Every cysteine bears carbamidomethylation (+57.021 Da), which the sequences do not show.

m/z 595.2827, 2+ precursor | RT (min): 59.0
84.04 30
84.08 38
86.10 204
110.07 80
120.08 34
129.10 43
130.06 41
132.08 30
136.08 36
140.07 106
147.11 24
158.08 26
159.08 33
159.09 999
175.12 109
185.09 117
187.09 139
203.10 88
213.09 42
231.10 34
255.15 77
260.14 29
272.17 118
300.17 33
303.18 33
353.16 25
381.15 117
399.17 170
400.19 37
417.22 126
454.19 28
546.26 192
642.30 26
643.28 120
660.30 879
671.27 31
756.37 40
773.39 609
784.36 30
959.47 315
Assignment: ETWLNENQR
Estimated probability: 99%
Mass error: -1.3 ppm
Backbone bonds with an ion: 7 of 8
Fragment annotation: 175.12 [y1], 303.18 [y2], 417.22 [y3], 546.26 [y4], 660.30 [y5], 773.39 [y6], 959.47 [y7], 231.10 [b2], 400.19 [y3-NH3], 642.30 [y5-H2O], 643.28 [y5-NH3], 213.09 [b2-H2O], 399.17 [b3-H2O], 203.10 [a2], 272.17 [internal WL-CO], 300.17 [internal WL], 84.04 [immonium E-H2O], 86.10 [immonium L/I], 159.09 [immonium W]

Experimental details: Cleavage enzyme: trypsin. Analysis was carried out on Q Exactive Plus.